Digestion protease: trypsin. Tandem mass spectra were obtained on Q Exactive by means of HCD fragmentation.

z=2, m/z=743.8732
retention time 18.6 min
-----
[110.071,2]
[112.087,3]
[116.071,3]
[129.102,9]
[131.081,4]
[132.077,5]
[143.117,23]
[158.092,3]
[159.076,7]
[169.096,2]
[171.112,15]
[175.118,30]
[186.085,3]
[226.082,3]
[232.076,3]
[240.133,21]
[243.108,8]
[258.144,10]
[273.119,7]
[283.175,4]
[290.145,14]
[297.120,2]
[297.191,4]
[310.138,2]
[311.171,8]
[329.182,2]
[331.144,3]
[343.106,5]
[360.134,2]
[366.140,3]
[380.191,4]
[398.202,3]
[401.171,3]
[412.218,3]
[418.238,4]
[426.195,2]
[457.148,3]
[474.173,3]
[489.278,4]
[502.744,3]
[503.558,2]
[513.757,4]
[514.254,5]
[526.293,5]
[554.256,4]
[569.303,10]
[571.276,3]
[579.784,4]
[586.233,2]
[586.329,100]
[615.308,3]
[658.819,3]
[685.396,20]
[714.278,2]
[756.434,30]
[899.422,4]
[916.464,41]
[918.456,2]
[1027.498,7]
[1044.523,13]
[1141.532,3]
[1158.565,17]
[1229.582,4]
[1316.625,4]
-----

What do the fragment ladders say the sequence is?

The 2+ precursor ion, m/z 743.8732, has neutral mass 1485.732 Da.

We read the y series from the C-terminus, starting from water plus a proton (19.018):
y1 175.118: +156.100 = R
y2 290.145: +115.027 = D
y3 418.238: +128.093 = K
y4 489.278: +71.040 = A
y5 586.329: +97.051 = P
y6 685.396: +99.067 = V
y7 756.434: +71.038 = A
y8 916.464: +160.030 = C(+57.02)
y9 1044.523: +128.059 = Q
y10 1158.565: +114.042 = N
y12 1316.625: +158.060 = maybe A + S, or G + T; order not shown
MH+ exceeds the last y ion by 170.11, corresponding to maybe A + V, or G + L/I; order not shown

b series from the N-terminal end, starting value H+ (1.007):
b2 171.112: +170.105 = maybe A + V, or G + L/I; order not shown
b3 258.144: +87.032 = S
b4 329.182: +71.038 = A
b6 571.276: +242.094 = maybe N + Q; order not shown

What the steps support is [170.105 Da]SANQC(cam)AVPAKDR; they leave the rest open.

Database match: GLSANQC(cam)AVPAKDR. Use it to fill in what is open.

170.105: GL, 170.106 by calculation
Its calculated mass is 1485.736 Da, and the precursor gives 1485.732.

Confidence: 99%
Peak identities:
175.118  y1
290.145  y2
418.238  y3
489.278  y4
586.329  y5
685.396  y6
756.434  y7
916.464  y8
1044.523  y9
1158.565  y10
579.784  y10 2+
615.308  y11 2+
1316.625  y12
658.819  y12 2+
171.112  b2
258.144  b3
329.182  b4
571.276  b6
158.092  y1-NH3
273.119  y2-NH3
569.303  y5-NH3
1027.498  y9-NH3
513.757  y9-H2O 2+
514.254  y9-NH3 2+
1141.532  y10-NH3
240.133  b3-H2O
311.171  b4-H2O
426.195  b5-NH3
554.256  b6-NH3
714.278  b7-NH3
143.117  a2
131.081  internal SA-CO
159.076  internal SA
169.096  internal PA
186.085  internal AN
232.076  internal C(cam)A
243.108  internal NQ
297.191  internal PAK
331.144  internal C(cam)AV
360.134  internal QC(cam)A
412.218  internal PAKD
474.173  internal ANQC(cam)
112.087  imm(R-NH3)